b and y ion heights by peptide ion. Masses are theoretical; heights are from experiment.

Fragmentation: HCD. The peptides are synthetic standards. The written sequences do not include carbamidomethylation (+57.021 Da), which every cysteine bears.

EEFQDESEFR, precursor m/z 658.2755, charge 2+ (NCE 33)
175.119 16 y1
259.092 30 b2
322.187 32 y2
451.230 10 y3
455.699 2 y7^2
529.233 1 y8^2
538.262 41 y4
667.305 43 y5
782.332 100 y6
910.390 46 y7
1057.458 45 y8
1186.501 1 y9

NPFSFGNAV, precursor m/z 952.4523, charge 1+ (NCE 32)
189.123 10 y2
212.103 53 b2
359.171 100 b3
446.203 54 b4
507.256 13 y5
594.288 16 y6
650.293 23 b6
835.373 20 b8
838.409 29 y8

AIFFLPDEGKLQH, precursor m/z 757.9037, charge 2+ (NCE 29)
156.077 14 y1
185.128 20 b2
284.135 2 y2
332.197 60 b3
397.219 4 y3
462.233 21 y8^2
479.265 42 b4
518.775 10 y9^2
525.314 1 y4
582.336 6 y5
592.349 6 b5
665.843 11 y11^2
711.378 8 y6
826.405 4 y7
923.458 100 y8
1036.542 15 y9
1183.611 8 y10
1330.679 4 y11
1359.731 2 b12

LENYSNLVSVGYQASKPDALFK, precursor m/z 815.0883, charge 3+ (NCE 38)
147.113 28 y1
243.134 89 b2
294.181 48 y2
357.177 40 b3
407.265 8 y3
478.302 28 y4
607.272 4 b5
662.848 17 y12^2
690.382 100 y6
755.899 8 y14^2
805.433 7 y15^2
818.477 18 y7
834.399 6 b7
905.509 27 y8
976.546 34 y9
1104.605 16 y10
1267.668 8 y11
1324.690 38 y12
1423.758 10 y13
1510.790 26 y14
1609.858 7 y15

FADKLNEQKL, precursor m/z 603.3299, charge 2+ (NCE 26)
219.113 40 b2
260.197 60 y2
334.140 20 b3
388.255 20 y3
494.277 60 y8^2
529.796 40 y9^2
537.783 60 b9^2
575.319 20 b5
631.341 40 y5
689.362 20 b6
744.425 40 y6
818.404 60 b7
946.463 100 b8
987.547 60 y8